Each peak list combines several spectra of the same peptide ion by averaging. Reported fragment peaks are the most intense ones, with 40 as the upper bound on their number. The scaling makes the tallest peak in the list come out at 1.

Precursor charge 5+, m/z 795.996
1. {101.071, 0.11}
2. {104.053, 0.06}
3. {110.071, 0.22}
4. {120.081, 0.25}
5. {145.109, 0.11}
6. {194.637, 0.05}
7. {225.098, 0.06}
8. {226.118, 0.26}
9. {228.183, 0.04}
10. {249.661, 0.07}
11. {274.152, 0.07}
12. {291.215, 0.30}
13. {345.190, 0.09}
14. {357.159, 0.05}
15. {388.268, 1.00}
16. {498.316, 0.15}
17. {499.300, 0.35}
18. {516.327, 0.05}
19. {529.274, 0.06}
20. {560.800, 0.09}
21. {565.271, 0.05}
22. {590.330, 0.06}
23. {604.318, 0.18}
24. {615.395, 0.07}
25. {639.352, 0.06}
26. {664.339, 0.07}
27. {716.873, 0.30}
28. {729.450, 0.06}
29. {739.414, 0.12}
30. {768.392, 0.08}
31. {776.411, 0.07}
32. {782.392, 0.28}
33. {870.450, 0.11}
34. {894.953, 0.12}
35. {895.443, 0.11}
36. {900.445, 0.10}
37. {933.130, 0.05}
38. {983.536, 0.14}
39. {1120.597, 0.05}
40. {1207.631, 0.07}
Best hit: [+144.1021]-EAPSPLMIHSPQMPQFQSLTHQS[+79.9663]PPQQNVQPK[+144.1021]
Confidence: 75%
Alternative assignments: [+144.1021]-EAPSPLMIHSPQMPQFQS[+79.9663]LTHQSPPQQNVQPK[+144.1021] 15%; [+144.1021]-EAPSPLMIHSPQMPQFQSLT[+79.9663]HQSPPQQNVQPK[+144.1021] 5%
Source protein: Bromodomain-containing protein 4 (Brd4, Q9ESU6); Protein's organism: Mus musculus
Matched peaks (top candidate): 101.071 imm(Q), 104.053 imm(M), 110.071 imm(H), 120.081 imm(F), 145.109 cleaved tag, 194.637 y2^2, 225.098 HS internal, 226.118 PQ internal, 274.152 b1, 291.215 y1, 345.190 b2, 357.159 PQM internal, 388.268 y2, 498.316 y3-H2O, 499.300 y3-NH3, 516.327 y3, 529.274 b4, 560.800 b9^2, 565.271 PPQQN internal, 590.330 y9^2, 604.318 b10^2, 615.395 y4, 639.352 PSPLMI internal, 664.339 PPQQNV internal, 716.873 b12^2, 739.414 b6, 782.392 b13^2, 870.450 b7, 894.953 b15^2, 895.443 b15^2 isotope, 983.536 b8, 1120.597 b9, 1207.631 b10

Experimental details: Species sampled: Mus musculus. Fragmentation technique: HCD.